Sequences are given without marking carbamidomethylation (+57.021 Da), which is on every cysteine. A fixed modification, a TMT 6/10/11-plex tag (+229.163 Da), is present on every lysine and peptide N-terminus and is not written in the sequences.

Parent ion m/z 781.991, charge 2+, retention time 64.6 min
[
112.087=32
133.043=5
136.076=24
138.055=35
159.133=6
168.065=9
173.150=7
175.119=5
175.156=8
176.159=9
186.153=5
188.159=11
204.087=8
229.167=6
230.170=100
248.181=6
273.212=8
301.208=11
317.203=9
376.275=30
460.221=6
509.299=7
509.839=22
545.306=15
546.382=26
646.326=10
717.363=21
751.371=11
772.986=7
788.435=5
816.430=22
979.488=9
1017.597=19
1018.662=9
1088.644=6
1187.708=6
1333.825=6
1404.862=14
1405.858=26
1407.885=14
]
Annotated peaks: y1+ +K (376.275); y3+ +AV (546.382); y5+ +KD (1018.662); y5++ (509.839); b1+ +S (317.203); b3+ +LD (545.306); b5+ +KD (1017.597); b5++ (509.299); b6+ +A (1088.644); b7+ +V (1187.708); p-H2O++ (772.986); intact tag (230.170)
Likeliest peptide: SLDKDAVK
Confidence: almost certain
Close rivals: none
Share of listed intensity explained: 43%; Backbone bonds with an ion: 5 of 7; Neutral mass: 1561.967 Da; Order not shown by the fragments: L2-D3, K4-D5

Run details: The sample originates from Canis lupus familiaris. Plasma proteome profiles of dogs with pyometra, a uterine inflammatory disease from secondary bacterial infection, were compared with clinically healthy dogs. Six healthy and six affected bitches were analysed with TMT sixplex labelling, with a pooled internal standard in each set. Conditions of this sample: material: blood plasma. Protein cleavage by trypsin. The spectra were recorded on Q Exactive Plus.